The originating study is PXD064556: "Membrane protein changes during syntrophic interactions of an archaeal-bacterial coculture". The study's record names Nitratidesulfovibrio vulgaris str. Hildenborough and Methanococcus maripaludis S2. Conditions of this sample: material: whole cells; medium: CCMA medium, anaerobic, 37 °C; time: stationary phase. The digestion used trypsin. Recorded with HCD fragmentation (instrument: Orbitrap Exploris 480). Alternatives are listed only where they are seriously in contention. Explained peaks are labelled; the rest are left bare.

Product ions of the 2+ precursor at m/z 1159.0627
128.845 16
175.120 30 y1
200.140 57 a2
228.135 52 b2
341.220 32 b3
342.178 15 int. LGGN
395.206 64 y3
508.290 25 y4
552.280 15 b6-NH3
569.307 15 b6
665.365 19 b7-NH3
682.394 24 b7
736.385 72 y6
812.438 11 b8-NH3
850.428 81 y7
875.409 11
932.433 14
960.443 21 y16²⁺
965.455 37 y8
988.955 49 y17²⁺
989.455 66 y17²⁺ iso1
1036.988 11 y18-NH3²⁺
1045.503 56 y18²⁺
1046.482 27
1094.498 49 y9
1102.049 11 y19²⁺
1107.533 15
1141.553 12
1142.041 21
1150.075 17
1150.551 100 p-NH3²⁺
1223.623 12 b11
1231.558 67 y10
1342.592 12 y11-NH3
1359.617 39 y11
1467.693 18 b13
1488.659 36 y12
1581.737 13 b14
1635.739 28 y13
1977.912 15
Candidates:
1. NLLGGNLFEQHEDNPMLGYR (high)
Mods: none
Theoretical neutral mass: 2316.0957 Da
Share of listed intensity explained: 88%
Bond coverage: 16 of 19
Source protein: Phosphoenolpyruvate synthase (DVU_1833, Q72B07)
Measured neutral mass: 2316.111 Da
Residues the ladder does not order: G5-N6, P15-M16, G18-Y19